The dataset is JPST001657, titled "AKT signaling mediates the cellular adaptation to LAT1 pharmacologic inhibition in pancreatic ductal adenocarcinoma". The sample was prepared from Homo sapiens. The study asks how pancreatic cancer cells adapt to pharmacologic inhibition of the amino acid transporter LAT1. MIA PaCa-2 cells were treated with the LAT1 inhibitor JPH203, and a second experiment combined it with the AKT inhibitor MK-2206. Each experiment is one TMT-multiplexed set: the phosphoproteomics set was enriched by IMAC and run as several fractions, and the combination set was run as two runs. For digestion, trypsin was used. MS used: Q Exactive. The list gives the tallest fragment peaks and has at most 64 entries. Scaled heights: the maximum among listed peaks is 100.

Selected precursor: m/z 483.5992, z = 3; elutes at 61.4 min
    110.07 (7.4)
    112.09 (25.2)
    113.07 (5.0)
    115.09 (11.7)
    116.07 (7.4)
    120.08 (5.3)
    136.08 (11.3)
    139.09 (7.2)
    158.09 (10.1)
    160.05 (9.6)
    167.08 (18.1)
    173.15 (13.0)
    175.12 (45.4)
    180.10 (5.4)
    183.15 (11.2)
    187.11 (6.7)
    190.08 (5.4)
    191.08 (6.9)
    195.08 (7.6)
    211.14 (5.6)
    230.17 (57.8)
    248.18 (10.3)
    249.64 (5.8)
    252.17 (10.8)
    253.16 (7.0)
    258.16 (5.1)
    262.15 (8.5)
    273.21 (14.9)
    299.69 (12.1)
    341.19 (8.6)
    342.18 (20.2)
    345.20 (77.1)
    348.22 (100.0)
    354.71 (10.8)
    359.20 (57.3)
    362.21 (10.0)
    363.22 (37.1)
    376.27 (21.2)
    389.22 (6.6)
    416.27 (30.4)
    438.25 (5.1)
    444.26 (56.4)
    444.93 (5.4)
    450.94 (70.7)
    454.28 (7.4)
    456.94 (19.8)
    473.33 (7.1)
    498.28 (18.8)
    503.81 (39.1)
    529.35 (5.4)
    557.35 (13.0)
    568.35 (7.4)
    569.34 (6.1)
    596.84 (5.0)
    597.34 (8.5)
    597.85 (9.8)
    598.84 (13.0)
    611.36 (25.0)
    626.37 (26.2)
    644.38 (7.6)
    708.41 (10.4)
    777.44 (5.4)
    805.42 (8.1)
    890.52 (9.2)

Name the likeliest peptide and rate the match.
(tmt)-DVLS(ph)PLRPSR
Estimated confidence: near certain

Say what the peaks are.
y1+ (175.12); y2+ (262.15); y3+ (359.20); y3++ (180.10); y4++ (258.16); y6++ (363.22); b1+ (345.20); b2+ (444.26); b3+ (557.35); y1-NH3+ (158.09); y3-H2O+ (341.19); y3-NH3+ (342.18); y4-NH3+ (498.28); y4-NH3++ (249.64); y5-NH3+ (611.36); y6-NH3+ (708.41); y6-NH3++ (354.71); y8-H3PO4++ (454.28); y9-H3PO4++ (503.81); b4-H3PO4+ (626.37); a2+ (416.27); a3+ (529.35); prec-H3PO4+++ (450.94); internal PL-CO (183.15); internal PL (211.14); immonium R-NH3 (112.09); tag ion (230.17)

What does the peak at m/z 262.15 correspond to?
mz=262.15; ion=y2+; description=the last 2 residues (SR), charge 1+

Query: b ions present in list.
b1, b2 and b3.

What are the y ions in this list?
y1, y2, y3, y4 and y6.